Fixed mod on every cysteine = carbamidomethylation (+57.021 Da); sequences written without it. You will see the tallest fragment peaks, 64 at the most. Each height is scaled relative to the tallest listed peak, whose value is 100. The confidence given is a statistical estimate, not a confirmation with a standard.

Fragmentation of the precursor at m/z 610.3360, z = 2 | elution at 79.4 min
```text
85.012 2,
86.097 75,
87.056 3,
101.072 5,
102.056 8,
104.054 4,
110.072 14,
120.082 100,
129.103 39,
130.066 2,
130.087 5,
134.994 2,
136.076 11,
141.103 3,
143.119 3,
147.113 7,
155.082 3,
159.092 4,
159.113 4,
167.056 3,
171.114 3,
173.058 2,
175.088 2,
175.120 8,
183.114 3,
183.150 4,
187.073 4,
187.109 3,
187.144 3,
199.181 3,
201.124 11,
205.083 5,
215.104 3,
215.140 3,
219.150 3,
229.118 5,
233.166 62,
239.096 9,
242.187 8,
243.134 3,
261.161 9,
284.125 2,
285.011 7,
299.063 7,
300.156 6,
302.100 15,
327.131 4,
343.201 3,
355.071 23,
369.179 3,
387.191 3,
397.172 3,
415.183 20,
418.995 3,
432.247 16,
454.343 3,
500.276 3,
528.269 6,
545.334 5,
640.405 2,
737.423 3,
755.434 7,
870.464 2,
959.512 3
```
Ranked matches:
1. FLN[+0.9840]GELIKVDA (prob. 30%)
2. something unlisted (prob. 70%)
Annotated peaks: 86.097 immonium L/I, 102.056 immonium E, 120.082 immonium F, 173.058 internal-N[+0.9840]G, 187.073 y2-H2O, 187.109 internal-VD-CO, 201.124 internal-LN[+0.9840]-CO, 205.083 y2, 215.104 internal-VD, 215.140 internal-EL-CO, 229.118 internal-LN[+0.9840], 233.166 a2, 242.187 internal-IK, 243.134 internal-EL, 261.161 b2, 300.156 internal-GEL, 302.100 internal-N[+0.9840]GE, 343.201 internal-KVD, 415.183 internal-LN[+0.9840]GE, 432.247 y4, 454.343 internal-LIKV, 545.334 y5, 640.405 y6-H2O, 959.512 y9

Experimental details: Species in the dataset: Candidatus Kuenenia stuttgartensis and Candidatus Brocadia sapporoensis. Experimental condition: material: enrichment culture biomass. Peptides were produced with trypsin as the protease. Fragmentation: HCD; instrument: Q Exactive.